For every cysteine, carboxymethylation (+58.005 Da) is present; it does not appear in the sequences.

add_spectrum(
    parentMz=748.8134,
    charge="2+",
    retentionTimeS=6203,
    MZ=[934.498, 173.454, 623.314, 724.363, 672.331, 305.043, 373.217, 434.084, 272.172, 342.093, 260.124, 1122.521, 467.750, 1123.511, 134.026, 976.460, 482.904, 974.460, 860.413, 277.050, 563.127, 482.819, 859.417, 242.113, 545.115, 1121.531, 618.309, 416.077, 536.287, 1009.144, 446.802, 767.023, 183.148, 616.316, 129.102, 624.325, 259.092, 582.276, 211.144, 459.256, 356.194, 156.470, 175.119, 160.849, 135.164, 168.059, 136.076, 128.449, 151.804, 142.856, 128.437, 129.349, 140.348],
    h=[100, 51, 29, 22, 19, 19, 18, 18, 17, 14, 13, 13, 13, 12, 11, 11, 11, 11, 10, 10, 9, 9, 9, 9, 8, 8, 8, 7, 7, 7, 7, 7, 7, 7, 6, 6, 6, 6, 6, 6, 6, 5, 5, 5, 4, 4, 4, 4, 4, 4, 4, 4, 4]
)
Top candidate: [+27.9949]-DCEEPLTSYTPR 85%; or another sequence or form 15%
Mods: formylation on the N-terminus | Theoretical neutral mass: 1495.6137 Da | Error: -1.0 ppm | Matched intensity: 50% | Measured neutral mass: 1495.612 Da | Order not shown by the fragments: D1-C2, P5-L6
Matched peaks: 175.119 (y1) | 272.172 (y2) | 373.217 (y3) | 536.287 (y4) | 623.314 (y5) | 724.363 (y6) | 934.498 (y8) | 467.750 (y8^2) | 305.043 (b2) | 434.084 (b3) | 563.127 (b4) | 356.194 (y3-NH3) | 416.077 (b3-H2O) | 545.115 (b4-H2O) | 277.050 (a2) | 183.148 (internal-PL-CO) | 211.144 (internal-PL) | 259.092 (internal-EE) | 136.076 (imm(Y))

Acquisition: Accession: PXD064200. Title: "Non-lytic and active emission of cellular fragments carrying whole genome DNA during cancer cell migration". The sample is from Mus musculus. Digestion: trypsin. The instrument was Orbitrap Fusion.